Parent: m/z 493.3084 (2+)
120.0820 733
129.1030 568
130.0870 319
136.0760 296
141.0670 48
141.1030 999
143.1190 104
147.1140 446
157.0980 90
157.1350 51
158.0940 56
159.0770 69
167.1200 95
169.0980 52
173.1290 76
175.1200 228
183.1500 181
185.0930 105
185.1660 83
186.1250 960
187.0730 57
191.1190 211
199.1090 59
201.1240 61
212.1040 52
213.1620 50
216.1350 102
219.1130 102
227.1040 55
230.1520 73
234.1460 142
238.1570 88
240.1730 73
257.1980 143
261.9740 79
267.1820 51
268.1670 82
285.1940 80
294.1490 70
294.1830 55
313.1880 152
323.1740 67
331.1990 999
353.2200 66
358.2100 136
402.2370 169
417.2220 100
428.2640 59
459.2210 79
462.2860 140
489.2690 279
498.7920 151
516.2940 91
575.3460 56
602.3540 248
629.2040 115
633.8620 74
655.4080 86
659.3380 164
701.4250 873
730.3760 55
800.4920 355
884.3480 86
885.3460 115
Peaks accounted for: 129.1030 [y1-H2O], 130.0870 [y1-NH3], 141.0670 [int(SA-H2O)], 141.1030 [int(AP-CO)], 147.1140 [y1], 157.0980 [int(PS-CO)], 159.0770 [int(SA)], 169.0980 [int(AP)], 173.1290 [int(IS-CO)], 185.0930 [int(PS)], 185.1660 [int(VI-CO)], 186.1250 [b1], 201.1240 [int(IS)], 213.1620 [int(VI)], 216.1350 [y2-H2O], 234.1460 [y2], 240.1730 [b4-H2O++], 257.1980 [a2], 267.1820 [b2-H2O], 268.1670 [b2-NH3], 285.1940 [b2], 313.1880 [y3-H2O], 331.1990 [y3], 402.2370 [y4], 489.2690 [y5], 602.3540 [y6], 701.4250 [y7], 800.4920 [y8]
Potential peptides: {"[+57.0215]-KVVISAPSK": 0.50, "K[+57.0215]VVISAPSK": 0.40}
Observed mass: 984.602 Da

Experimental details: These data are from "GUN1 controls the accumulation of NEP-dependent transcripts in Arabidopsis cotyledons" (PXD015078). Taxon: Arabidopsis thaliana. Recorded for this sample: strain: Col-0; genotype: wild type; material: seedlings (cotyledons); treatment: lincomycin; time: 6 days after sowing; extract: soluble protein fraction. Digested with trypsin. Instrument for these spectra: Q Exactive.